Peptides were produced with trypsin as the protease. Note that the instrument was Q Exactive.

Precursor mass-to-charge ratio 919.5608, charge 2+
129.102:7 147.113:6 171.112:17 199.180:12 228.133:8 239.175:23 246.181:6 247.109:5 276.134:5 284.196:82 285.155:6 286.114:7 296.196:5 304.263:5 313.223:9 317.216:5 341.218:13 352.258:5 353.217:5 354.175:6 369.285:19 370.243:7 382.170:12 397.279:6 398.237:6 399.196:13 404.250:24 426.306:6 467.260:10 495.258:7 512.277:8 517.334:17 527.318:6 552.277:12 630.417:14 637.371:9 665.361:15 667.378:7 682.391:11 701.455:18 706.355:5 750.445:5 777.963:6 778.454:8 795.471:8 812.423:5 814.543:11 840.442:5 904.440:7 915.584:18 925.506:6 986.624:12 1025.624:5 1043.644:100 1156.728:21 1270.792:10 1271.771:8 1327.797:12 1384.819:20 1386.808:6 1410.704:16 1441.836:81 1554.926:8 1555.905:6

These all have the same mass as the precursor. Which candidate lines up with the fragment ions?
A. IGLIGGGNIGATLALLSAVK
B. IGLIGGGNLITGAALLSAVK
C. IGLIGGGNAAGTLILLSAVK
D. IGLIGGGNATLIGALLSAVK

Answer: A

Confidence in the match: high
Fragment annotation: y1-18 129.102 | y1 147.113 | b2 171.112 | internal-NI 228.133 | y2 246.181 | b3 284.196 | internal-GNI 285.155 | internal-GGGN 286.114 | y3 317.216 | internal-GLIG 341.218 | a4 369.285 | b4 397.279 | y4 404.250 | y5 517.334 | y6 630.417 | b8-17 665.361 | b8 682.391 | y7 701.455 | y17^2+ 777.963 | b9 795.471 | y8 814.543 | y9 915.584 | y10 986.624 | y11 1043.644 | y12 1156.728 | y14 1327.797 | y15 1384.819 | y16 1441.836 | y17 1554.926